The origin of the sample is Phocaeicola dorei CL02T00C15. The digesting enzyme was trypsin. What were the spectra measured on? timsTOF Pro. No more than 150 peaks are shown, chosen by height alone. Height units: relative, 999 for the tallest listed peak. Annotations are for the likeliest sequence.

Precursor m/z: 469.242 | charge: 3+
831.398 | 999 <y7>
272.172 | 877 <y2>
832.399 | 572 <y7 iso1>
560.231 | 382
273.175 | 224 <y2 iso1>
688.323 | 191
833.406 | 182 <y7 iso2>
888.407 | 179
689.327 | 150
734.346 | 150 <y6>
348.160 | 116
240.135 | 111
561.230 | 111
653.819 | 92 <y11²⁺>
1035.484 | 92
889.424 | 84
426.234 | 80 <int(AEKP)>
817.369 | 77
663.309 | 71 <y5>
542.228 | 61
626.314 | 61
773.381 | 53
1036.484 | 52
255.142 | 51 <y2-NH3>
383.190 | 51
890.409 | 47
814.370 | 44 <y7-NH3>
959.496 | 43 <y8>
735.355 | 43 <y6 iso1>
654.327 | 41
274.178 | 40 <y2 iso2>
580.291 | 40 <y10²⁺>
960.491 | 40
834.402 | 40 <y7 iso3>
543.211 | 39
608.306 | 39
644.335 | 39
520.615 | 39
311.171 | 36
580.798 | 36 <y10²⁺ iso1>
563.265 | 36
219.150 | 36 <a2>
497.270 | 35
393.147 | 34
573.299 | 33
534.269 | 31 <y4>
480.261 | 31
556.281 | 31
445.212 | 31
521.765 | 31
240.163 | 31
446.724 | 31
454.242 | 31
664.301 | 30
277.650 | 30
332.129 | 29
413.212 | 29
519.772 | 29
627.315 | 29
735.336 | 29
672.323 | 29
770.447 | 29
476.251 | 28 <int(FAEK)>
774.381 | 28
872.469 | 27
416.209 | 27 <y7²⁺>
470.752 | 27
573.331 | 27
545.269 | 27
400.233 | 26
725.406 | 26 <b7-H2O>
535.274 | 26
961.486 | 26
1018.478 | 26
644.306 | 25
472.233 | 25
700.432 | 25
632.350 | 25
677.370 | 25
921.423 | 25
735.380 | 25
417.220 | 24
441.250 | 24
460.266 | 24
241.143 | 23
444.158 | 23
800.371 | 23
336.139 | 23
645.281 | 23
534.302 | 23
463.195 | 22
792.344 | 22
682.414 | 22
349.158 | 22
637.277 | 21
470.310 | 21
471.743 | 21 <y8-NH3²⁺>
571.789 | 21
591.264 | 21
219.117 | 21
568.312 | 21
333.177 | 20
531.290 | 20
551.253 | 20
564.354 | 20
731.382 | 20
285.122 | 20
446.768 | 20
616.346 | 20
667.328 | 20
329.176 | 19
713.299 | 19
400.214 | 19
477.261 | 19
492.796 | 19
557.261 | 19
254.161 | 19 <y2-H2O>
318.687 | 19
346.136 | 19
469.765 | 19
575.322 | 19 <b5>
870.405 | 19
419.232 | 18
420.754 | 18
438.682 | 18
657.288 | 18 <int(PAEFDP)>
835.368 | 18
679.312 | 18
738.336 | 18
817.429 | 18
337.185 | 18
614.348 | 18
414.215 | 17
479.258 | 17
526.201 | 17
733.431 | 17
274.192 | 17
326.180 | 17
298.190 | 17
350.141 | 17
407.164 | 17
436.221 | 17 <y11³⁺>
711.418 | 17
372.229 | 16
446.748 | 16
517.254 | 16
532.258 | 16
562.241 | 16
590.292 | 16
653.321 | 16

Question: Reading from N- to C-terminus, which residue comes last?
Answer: R (arginine).

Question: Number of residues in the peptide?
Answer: 12 residues in total.

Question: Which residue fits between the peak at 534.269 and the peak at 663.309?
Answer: Difference 129.040, in line with glutamate (E) (residue mass 129.043).

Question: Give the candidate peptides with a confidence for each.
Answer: VFAEKPAEFDPR, probability 99%